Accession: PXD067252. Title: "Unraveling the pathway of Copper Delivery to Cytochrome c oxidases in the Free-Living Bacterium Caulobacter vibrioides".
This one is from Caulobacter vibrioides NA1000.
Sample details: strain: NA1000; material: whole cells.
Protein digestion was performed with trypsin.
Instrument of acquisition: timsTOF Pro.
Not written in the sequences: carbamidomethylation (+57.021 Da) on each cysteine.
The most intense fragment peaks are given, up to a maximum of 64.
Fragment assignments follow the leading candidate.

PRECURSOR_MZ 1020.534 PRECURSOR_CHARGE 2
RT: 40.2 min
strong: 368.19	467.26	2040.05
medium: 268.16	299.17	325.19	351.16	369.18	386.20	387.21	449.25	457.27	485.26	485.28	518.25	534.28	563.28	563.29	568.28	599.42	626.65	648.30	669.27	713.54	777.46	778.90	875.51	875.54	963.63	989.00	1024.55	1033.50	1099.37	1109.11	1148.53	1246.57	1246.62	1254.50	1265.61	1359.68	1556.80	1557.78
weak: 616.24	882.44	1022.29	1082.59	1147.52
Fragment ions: 299.17 -> b3 | 368.19 -> b4-H2O | 369.18 -> b4-NH3 | 386.20 -> b4 | 457.27 -> a5 | 467.26 -> b5-H2O | 485.28 -> b5 | 648.30 -> y6 | 777.46 -> b8-NH3 | 875.54 -> b9-H2O | 1147.52 -> y11 | 1246.57 -> y12 | 1359.68 -> y13 | 2040.05 -> parent
Match: QAVSVPVLVN[+0.9840]GDIVDGETAR (prob. 75%)